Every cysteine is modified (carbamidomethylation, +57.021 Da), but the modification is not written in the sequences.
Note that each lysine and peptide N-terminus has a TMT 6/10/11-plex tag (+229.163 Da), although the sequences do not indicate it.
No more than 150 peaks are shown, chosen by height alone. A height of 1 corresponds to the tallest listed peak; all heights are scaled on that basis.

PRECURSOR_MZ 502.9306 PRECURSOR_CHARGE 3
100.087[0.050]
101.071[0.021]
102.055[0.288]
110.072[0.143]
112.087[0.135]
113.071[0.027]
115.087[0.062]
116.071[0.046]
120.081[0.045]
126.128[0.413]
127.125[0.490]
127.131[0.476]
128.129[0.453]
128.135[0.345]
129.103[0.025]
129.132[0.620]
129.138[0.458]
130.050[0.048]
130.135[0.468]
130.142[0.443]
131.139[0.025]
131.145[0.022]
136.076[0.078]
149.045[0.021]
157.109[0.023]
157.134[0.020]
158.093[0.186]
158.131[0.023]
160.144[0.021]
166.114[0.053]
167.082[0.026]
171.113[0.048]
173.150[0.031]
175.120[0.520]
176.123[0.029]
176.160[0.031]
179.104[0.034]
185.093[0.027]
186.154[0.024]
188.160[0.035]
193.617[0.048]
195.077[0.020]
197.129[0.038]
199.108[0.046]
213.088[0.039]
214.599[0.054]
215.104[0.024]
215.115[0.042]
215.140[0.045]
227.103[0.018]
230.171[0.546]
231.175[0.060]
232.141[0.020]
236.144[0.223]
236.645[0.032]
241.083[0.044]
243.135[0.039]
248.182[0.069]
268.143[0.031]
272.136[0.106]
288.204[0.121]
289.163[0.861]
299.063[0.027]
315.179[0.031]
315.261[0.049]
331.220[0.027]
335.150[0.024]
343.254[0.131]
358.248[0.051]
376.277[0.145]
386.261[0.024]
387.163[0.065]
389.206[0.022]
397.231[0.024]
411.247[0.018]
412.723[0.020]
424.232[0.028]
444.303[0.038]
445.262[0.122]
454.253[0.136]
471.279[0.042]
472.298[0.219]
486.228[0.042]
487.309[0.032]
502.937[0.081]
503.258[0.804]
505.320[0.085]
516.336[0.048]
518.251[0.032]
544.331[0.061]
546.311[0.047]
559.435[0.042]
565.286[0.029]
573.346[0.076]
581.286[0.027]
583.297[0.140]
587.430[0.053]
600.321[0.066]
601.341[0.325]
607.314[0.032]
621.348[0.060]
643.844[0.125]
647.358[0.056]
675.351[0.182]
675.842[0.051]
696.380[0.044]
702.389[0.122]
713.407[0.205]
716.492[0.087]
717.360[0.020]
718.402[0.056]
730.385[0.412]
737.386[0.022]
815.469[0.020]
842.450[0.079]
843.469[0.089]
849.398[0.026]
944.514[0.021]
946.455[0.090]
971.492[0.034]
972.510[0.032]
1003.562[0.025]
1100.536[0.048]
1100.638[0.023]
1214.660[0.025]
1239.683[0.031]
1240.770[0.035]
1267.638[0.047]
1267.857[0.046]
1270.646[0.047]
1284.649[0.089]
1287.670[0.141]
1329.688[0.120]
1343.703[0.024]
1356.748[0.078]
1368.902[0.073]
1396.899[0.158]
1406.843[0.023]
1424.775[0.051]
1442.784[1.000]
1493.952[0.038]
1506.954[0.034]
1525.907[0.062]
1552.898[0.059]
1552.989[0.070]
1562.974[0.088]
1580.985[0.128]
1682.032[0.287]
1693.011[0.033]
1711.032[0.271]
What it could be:
1. LEEELEGM(ox)RR	99%
Mods: oxidation on M8 | Calculated mass: 1505.7711 Da | Intensity explained: 49% | Cleavages seen: 8 of 9 | From protein: Desmoplakin (DSP, P15924)
Fragment ions: imm. E (102.055); imm. R-NH3 (112.087); tag reporter (126.128); tag reporter (127.125); tag reporter (127.131); tag reporter (128.129); tag reporter (128.135); tag reporter (129.132); tag reporter (129.138); tag reporter (130.135); tag reporter (130.142); tag reporter (131.139); tag reporter (131.145); y1-H2O (157.109); y1-NH3 (158.093); y2++ (166.114); y1 (175.120); y1 iso1 (176.123); whole tag (230.171); whole tag iso1 (231.175); y4-CH4SO++ (236.144); y4-CH4SO++ iso1 (236.645); y4++ (268.143); a1 (315.261); y2 (331.220); b1 (343.254); y6++ (389.206); a2 (444.303); y4-CH4SO (471.279); b2 (472.298); y8++ (518.251); a3 (573.346); y5-CH4SO (600.321); b3 (601.341); a4 (702.389); y6-CH4SO (713.407); b4 (730.385); a5 (815.469); y7-CH4SO (842.450); b5 (843.469); a6 (944.514); y8-CH4SO (971.492); b6 (972.510); y9-CH4SO (1100.536)

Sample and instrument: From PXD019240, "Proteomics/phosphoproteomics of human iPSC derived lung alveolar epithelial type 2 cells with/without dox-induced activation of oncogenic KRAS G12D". Taxon: Homo sapiens. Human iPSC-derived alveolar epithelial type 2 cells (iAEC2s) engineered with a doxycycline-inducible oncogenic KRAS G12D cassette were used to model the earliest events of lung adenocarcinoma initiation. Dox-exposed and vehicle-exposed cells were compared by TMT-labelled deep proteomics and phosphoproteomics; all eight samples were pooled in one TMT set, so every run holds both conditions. Experimental condition: strain: iPSC line with NKX2-1 GFP and SFTPC tdTomato reporters; material: iPSC-derived alveolar epithelial type 2 cells; genotype: doxycycline-inducible KRAS G12D in AAVS1; extract: whole proteome; tmt mix: doxycycline vs vehicle. The proteins had been digested by trypsin. Measurements were performed with Q Exactive HF-X as the instrument. Fragments with a clear isotope pattern were recalculated as singly charged ions.